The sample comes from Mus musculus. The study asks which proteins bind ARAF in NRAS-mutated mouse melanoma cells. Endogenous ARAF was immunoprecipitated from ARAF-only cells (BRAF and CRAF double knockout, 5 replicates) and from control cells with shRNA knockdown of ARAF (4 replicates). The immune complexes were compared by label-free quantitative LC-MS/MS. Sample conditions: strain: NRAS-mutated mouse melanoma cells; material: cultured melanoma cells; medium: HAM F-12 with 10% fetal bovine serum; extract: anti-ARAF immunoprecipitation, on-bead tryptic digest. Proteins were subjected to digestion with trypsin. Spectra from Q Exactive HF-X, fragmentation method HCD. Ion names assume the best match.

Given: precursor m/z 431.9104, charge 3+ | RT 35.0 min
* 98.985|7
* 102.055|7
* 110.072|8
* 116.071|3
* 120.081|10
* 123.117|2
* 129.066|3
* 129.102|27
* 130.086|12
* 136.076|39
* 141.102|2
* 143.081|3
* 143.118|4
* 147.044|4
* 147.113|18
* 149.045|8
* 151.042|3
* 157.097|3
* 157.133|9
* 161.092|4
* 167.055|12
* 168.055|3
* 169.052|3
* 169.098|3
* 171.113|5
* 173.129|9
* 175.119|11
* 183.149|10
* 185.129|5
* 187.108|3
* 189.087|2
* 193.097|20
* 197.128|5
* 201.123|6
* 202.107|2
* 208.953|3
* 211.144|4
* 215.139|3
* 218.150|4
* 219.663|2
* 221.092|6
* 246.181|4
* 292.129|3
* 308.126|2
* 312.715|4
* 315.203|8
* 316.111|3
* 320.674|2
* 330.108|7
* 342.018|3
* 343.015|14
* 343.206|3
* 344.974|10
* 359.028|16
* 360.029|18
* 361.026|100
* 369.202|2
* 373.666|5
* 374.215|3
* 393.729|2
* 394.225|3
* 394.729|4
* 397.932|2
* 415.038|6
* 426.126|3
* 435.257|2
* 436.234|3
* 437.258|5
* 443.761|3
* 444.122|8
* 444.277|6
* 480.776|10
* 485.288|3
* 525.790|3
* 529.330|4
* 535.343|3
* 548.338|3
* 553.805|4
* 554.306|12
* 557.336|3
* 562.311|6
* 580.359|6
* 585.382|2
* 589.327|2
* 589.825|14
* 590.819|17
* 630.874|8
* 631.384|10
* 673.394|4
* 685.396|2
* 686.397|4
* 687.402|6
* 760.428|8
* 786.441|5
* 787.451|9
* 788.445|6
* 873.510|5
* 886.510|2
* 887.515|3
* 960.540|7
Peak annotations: 147.113 is y1 +K, 246.181 is y2 +V, 631.384 is y5 +QRT, 760.428 is y6 +E, 873.510 is y7 +L, 437.258 is y7^2, 960.540 is y8 +S, 480.776 is y8^2, 562.311 is y9^2 +Y, 590.819 is y10^2 +G, 171.113 is b2 +LG, 129.102 is y1-H2O, 130.086 is y1-NH3, 553.805 is y9-NH3^2, 143.118 is a2, 308.126 is int GYS, 102.055 is Imm-E, 136.076 is Imm-Y
Top hit: LGYSLEQRTVK (confidence 99%)
Modifications: none
Elemental formula: C57H96N16O18
Monoisotopic mass: 1292.7089 Da
Share of listed intensity explained: 26%
Protein: Histone PARylation factor 1 (Hpf1, Q8CFE2)
Protein positions: 199-209
Species: Mus musculus
Residues the ladder does not order: Q7-T9